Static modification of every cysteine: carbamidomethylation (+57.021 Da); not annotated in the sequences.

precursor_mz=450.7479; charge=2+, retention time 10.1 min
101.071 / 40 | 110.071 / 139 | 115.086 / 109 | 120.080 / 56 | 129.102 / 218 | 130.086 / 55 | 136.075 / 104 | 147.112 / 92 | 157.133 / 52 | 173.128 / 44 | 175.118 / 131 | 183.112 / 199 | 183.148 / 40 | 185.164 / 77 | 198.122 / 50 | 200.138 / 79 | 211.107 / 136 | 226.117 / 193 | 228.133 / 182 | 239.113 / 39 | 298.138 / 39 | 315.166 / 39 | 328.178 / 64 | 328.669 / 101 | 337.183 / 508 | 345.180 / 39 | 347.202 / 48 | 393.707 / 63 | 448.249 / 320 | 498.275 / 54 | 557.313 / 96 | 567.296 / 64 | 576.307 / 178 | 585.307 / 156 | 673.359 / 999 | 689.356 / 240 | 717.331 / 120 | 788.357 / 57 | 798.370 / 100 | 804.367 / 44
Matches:
1) LNPQTATR, probability 99%
PTMs: none | Chemical formula: C37H65N13O13 | Monoisotopic mass: 899.4825 Da | Share of listed intensity explained: 56% | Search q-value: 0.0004 | Protein match: Enhancer of mRNA-decapping protein 4-like isoform X1 (LOC116289775, A0A6P8H813) | Observed mass: 899.481 Da | Cleavage: one end was not made by the enzyme | Residues the ladder does not order: L1-N2, A6-T7
Peaks accounted for: 673.359 [y6], 337.183 [y6^2+], 448.249 [y4], 226.117 [internal PQ], 228.133 [b2], 576.307 [y5], 211.107 [b2-NH3], 175.118 [y1], 328.669 [y6-NH3^2+], 200.138 [a2], 328.178 [y6-H2O^2+], 198.122 [internal PQ-CO], 347.202 [y3], 101.071 [imm. Q]

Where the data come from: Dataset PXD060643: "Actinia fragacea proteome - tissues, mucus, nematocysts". Organism(s): Actinia fragacea. The protein sample was treated with trypsin for digestion. Spectra from Q Exactive HF, fragmentation method HCD.